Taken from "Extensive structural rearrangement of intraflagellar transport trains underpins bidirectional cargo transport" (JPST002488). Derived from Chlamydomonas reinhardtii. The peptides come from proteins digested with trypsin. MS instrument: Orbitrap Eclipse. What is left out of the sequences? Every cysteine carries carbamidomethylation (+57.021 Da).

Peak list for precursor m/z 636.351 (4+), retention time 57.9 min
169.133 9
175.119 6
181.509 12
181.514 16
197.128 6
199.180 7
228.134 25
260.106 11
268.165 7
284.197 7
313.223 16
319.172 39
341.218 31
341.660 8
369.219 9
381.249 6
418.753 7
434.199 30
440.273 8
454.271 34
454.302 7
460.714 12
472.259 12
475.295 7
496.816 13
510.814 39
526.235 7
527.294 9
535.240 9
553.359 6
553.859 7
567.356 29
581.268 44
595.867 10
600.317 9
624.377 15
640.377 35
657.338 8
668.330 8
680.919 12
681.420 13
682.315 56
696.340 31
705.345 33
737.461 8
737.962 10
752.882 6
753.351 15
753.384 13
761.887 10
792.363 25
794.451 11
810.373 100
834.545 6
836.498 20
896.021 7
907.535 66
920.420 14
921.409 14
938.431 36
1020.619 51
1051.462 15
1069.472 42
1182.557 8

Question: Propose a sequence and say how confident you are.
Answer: LKAAAGGAPVALLGGLIMQGATFDGSR
Probability correct: 99%
Other contenders: none found

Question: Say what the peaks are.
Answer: internal PV-CO 169.133, y1 175.119, internal PV 197.128, internal LGG 228.134, internal MQ 260.106, internal APV 268.165, internal VAL 284.197, b3 313.223, y3 319.172, internal LLGG 341.218, y6^2+ 341.660, b9^2+ 369.219, internal PVAL 381.249, b10^2+ 418.753, y4 434.199, b11^2+ 454.271, y9-H2O^2+ 460.714, b12^2+ 510.814, y10-H2O^2+ 526.235, y10^2+ 535.240, b13^2+ 567.356, y5 581.268, b14^2+ 595.867, b15^2+ 624.377, b8 640.377, b16^2+ 680.919, b16^2+ isotope 681.420, y6 682.315, y14-H2O^2+ 696.340, y14^2+ 705.345, b17^2+ 737.461, b17^2+ isotope 737.962, y15-H2O^2+ 752.882, y7 753.351, y15^2+ 761.887, y8-H2O 792.363, y8 810.373, b10 836.498, b11 907.535, y9-H2O 920.420, y9-NH3 921.409, y9 938.431, b12 1020.619, y10-H2O 1051.462, y10 1069.472, y11 1182.557

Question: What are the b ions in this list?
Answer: b3, b8, b9, b10, b11, b12, b13, b14, b15, b16 and b17.

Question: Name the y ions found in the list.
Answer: y1, y3, y4, y5, y6, y7, y8, y9, y10, y11, y14 and y15.

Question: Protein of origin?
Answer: Cytoplasmic dynein 2 heavy chain 1 (DHC1B, Q9SMH5), residues 4233 to 4259; the same sequence is also encoded elsewhere (other genes: 1).

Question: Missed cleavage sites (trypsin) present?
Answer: n = 1; after K2.